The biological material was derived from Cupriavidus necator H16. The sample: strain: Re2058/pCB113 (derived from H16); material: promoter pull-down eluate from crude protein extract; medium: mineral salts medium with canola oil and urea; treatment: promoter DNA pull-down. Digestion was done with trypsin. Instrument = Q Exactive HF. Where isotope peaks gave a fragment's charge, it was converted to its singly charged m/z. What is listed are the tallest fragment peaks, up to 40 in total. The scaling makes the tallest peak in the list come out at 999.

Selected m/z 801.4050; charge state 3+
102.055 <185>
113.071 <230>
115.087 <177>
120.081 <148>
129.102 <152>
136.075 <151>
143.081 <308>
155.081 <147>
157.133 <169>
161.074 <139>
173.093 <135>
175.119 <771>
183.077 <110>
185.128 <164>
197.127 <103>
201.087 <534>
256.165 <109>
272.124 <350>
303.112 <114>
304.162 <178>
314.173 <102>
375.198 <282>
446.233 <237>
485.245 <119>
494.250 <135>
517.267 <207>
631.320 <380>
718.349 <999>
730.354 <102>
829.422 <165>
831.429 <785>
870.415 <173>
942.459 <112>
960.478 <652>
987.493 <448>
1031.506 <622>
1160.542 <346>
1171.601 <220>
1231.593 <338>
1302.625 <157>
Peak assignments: {"y1 +R": 175.119, "y2 +E": 304.162, "y3 +A": 375.198, "y4 +A": 446.233, "y5 +A": 517.267, "y6 +N": 631.320, "y7 +S": 718.349, "y8 +L": 831.429, "y9 +E": 960.478, "y10 +A": 1031.506, "y11 +E": 1160.542, "y12 +A": 1231.593, "y13 +A": 1302.625, "b2 +(+57.02)-MN": 303.112, "b6": 730.354, "b7 +V": 829.422, "b9 +SA": 987.493, "b9^2": 494.250, "b11 +IA": 1171.601, "y9-18": 942.459, "b9-18^2": 485.245, "a1": 161.074, "int AA-28": 115.087, "int AA": 143.081, "int AI-28": 157.133, "int AE-28": 173.093, "int AE-18": 183.077, "int AI": 185.128, "int AE": 201.087, "int AIA": 256.165, "int AAE": 272.124, "int AEL": 314.173, "immonium E": 102.055}
Peptide: (+57.02)-MNKGELVSAIAAEAELSNAAAER
Probability correct: 0.60
Close rivals: M(+57.02)NKGELVSAIAAEAELSNAAAER (0.05)
Localization is not certain.
Measured neutral mass: 2401.193 Da